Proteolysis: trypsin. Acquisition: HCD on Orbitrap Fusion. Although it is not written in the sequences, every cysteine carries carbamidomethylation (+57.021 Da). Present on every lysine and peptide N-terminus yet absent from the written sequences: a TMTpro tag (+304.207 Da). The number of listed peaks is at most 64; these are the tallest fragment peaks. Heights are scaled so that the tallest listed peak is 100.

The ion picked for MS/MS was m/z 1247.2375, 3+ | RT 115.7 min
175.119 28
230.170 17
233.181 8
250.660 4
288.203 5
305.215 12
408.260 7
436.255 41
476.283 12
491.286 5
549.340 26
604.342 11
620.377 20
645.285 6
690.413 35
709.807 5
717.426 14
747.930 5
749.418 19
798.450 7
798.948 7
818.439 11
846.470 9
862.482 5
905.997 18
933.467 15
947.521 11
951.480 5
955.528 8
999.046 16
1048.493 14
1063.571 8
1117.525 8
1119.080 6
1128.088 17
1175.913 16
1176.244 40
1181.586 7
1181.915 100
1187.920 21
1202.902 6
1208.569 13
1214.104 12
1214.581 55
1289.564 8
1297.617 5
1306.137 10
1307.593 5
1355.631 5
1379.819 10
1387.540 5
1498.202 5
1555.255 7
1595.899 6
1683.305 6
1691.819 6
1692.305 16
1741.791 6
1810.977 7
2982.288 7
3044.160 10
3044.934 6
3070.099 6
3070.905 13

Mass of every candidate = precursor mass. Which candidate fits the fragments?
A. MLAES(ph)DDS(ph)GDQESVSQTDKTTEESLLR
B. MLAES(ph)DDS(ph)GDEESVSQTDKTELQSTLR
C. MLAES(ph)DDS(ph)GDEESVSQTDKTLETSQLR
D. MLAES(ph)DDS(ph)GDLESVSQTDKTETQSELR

Choose B, MLAES(ph)DDS(ph)GDEESVSQTDKTELQSTLR.

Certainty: 0.99
Ion assignments:
175.119  y1+
288.203  y2+
305.215  cleaved tag
408.260  a1+
436.255  b1+
476.283  y4+
549.340  b2+
604.342  y5+
620.377  b3+
690.413  y9++
717.426  y6+
747.930  y10++
749.418  b4+
798.450  y11++
798.948  y11++ isotope
818.439  b5-H3PO4+
846.470  y7+
862.482  y12++
905.997  y13++
933.467  b6-H3PO4+
947.521  y8+
955.528  y14++
999.046  y15++
1048.493  b7-H3PO4+
1063.571  y16++
1119.080  y17-H2O++
1128.088  y17++
1214.104  y19++
1214.581  prec-H3PO4+++
1297.617  y20++
1306.137  y21-H3PO4++
1379.819  y9+
1387.540  b10-H3PO4+
1595.899  y11+
1810.977  y13+